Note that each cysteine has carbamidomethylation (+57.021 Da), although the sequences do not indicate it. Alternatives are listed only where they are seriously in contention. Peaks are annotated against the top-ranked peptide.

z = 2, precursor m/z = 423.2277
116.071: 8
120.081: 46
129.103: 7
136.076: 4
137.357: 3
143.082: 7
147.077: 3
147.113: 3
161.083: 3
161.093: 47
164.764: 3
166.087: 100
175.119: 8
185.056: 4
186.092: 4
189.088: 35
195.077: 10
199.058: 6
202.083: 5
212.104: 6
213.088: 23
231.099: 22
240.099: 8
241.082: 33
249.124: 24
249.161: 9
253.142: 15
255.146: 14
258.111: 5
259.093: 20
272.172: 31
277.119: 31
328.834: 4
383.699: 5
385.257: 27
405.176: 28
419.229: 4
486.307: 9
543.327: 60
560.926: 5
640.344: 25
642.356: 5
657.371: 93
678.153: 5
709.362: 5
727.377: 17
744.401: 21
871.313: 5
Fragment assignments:
161.093  a(2)
175.119  y(1)
189.088  b(2)
202.083  int(SN)
255.146  y(2)-17
272.172  y(2)
385.257  y(3)
486.307  y(4)
543.327  y(5)
640.344  y(6)-17
657.371  y(6)
727.377  y(7)-17
744.401  y(7)
Interpretation: TSNGTLPR
ID confidence: confident, 99%
Could also be: none
Formula: C34H60N12O13; Theoretical neutral mass: 844.4403 Da; Intensity explained: 45%; Backbone bonds with an ion: 7 of 7; Protein: Semaphorin-6D (SEMA6D, Q8NFY4); Position in protein: 1032-1039

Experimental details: The specimen is from Homo sapiens. The peptide ions were fragmented by HCD.